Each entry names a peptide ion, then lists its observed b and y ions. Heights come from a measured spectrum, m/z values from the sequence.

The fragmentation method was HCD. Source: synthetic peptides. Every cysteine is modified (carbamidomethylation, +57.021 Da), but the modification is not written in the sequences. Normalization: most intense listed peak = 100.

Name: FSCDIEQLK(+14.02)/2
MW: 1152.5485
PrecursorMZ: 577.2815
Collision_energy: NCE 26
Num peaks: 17
161.128 11 y1
235.108 40 b2
274.213 8 y2
395.138 4 b3
402.271 12 y3
460.231 77 y7++
503.747 34 y8++
510.165 13 b4
531.314 37 y4
623.249 4 b5
644.398 31 y5
752.292 2 b6
759.425 67 y6
880.351 1 b7
919.455 100 y7
993.435 2 b8
1006.487 58 y8

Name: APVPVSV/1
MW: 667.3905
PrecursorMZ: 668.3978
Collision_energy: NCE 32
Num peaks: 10
169.097 17 b2
205.118 13 y2
268.166 12 b3
304.187 4 y3
365.218 10 b4
401.239 100 y4
464.287 8 b5
500.308 6 y5
551.319 4 b6
597.361 3 y6

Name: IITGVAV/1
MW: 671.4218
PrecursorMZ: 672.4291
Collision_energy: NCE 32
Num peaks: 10
118.086 2 y1
189.123 61 y2
227.175 100 b2
288.192 11 y3
328.223 33 b3
345.213 6 y4
385.245 85 b4
446.261 34 y5
484.313 53 b5
555.350 22 b6

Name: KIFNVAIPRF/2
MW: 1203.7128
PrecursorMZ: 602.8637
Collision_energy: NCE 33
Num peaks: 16
166.086 2 y1
242.186 7 b2
322.187 1 y2
389.255 6 b3
419.240 22 y3
503.298 1 b4
520.324 2 b9++
532.324 13 y4
602.366 7 b5
603.361 94 y5
673.403 3 b6
702.430 21 y6
786.487 4 b7
816.473 37 y7
963.541 100 y8
1076.625 27 y9